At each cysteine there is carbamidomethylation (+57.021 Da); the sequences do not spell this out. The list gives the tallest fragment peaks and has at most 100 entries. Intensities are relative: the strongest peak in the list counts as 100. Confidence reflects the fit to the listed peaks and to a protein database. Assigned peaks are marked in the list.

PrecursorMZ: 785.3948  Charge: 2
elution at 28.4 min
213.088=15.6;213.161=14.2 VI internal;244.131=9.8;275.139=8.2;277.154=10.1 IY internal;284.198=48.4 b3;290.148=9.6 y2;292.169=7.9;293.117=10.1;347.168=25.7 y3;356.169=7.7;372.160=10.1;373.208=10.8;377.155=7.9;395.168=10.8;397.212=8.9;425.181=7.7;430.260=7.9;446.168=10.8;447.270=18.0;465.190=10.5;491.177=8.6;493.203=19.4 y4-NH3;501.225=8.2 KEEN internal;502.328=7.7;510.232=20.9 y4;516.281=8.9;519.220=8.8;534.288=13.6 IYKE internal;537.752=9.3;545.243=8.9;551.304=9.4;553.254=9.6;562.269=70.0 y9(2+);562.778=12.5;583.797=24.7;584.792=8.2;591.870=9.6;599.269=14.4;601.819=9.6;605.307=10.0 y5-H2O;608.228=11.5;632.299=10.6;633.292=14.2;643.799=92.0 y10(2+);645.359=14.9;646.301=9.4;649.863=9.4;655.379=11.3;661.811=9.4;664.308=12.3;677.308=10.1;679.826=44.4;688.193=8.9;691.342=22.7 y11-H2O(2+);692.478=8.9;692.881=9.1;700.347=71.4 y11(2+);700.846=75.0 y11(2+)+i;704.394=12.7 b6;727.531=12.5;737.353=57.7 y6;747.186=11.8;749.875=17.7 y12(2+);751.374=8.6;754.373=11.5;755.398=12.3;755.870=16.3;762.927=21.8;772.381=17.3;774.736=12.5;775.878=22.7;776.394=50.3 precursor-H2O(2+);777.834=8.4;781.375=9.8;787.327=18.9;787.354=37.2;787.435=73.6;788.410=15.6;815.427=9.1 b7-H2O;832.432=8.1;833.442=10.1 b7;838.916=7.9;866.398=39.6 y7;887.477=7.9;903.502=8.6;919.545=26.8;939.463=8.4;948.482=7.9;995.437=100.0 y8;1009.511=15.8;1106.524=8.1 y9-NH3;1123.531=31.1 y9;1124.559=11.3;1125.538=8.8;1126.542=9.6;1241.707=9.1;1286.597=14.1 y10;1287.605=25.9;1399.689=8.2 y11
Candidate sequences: {"AVIYKEENLYGDR": 0.99}
Error: -5.4 ppm; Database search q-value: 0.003; Neutral mass: 1568.775 Da; Specificity: one end was not made by the enzyme; Residues whose order the peaks leave open: N8-L9, D12-R13

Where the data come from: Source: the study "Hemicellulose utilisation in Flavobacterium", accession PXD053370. Organism: Flavobacterium sp. F52. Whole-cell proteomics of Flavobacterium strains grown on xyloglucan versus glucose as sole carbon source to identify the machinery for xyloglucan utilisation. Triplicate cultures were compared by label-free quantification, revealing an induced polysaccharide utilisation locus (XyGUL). The sample: strain: DSM2064 (UW101); material: whole cells; medium: minimal A medium with glucose. Digestion enzyme: trypsin. Data were collected on Orbitrap Fusion.